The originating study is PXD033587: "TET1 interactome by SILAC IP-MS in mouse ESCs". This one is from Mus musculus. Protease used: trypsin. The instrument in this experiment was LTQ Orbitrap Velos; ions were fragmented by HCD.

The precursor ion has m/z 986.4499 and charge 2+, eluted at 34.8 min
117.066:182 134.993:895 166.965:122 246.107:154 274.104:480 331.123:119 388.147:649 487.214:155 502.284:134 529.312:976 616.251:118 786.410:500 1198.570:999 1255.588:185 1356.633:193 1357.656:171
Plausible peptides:
* [Carbamidomethyl]-SENVEGTPAEDGAEPGSLR (0.30)
* SE[Carbamidomethyl]NVEGTPAEDGAEPGSLR (0.10)
The fragments leave the site open.
Neutral mass: 1970.885 Da
Peak identities for the leading candidate: 117.066 -> a1+, 246.107 -> a2+, 274.104 -> b2+, 388.147 -> b3+, 487.214 -> b4+, 529.312 -> y5+, 616.251 -> b5+, 786.410 -> y8+, 1198.570 -> y12+, 1356.633 -> y14+